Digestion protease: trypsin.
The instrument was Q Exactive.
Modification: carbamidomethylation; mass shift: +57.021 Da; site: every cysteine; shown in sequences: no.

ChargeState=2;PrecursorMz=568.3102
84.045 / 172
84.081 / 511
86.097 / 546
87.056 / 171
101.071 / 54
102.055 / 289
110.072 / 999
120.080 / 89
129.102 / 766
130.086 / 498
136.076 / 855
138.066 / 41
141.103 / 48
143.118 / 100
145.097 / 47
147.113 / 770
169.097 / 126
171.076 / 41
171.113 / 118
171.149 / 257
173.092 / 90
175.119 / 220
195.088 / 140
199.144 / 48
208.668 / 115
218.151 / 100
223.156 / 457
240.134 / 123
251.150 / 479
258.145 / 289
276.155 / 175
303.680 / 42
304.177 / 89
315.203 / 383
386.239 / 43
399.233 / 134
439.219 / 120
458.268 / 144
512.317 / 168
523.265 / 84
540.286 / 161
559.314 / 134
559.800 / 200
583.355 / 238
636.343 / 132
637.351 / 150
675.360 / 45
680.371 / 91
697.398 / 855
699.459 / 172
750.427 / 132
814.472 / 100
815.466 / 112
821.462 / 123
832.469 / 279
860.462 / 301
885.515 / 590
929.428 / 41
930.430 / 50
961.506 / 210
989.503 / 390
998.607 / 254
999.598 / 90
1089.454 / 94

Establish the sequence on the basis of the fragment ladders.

The neutral mass calculated from the precursor m/z 568.3102 and charge 2+ is 1134.606 Da.

The y series goes from the C-terminus, and its starting value is water plus a proton (19.018):
y1 147.113: +128.095 = K
y2 276.155: +129.042 = E
y3 439.219: +163.064 = Y
From: last y ion; to: whole peptide (MH+); difference: 696.39 = a gap, not read here

Starting from a proton (1.007), the b series reads from the N-terminus:
b? 399.233: +398.226 = a gap, not read here
b? 512.317: +113.084 = L/I
b? 583.355: +71.038 = A
b? 697.398: +114.043 = N
b? 860.462: +163.064 = Y
b? 989.503: +129.041 = E
Beyond the last b ion, up to the whole peptide (MH+, less water): 128.10 = K

From these steps alone: [398.226]LANYEK. Read L as L or I.

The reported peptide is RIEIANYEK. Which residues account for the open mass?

398.226 Da is RIE, whose residues add up to 398.228.
Peptide mass: 1134.603 Da (calculated).

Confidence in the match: 99%
Matched peaks: 84.045 -> immonium E-H2O, 84.081 -> immonium K-NH3, 86.097 -> immonium L/I, 87.056 -> immonium N, 102.055 -> immonium E, 129.102 -> y1-H2O, 130.086 -> y1-NH3, 136.076 -> immonium Y, 147.113 -> y1, 258.145 -> y2-H2O, 276.155 -> y2, 399.233 -> b3, 439.219 -> y3, 512.317 -> b4, 559.800 -> precursor-NH3^2+, 583.355 -> b5, 680.371 -> b6-NH3, 697.398 -> b6, 832.469 -> a7, 860.462 -> b7, 961.506 -> y8-H2O, 989.503 -> b8
Probably mixed in: HGASAVLLAPAK [z=2] - 195.088 -> b2, 218.151 -> y2, 315.203 -> y3, 386.239 -> y4, 523.265 -> b6, 636.343 -> b7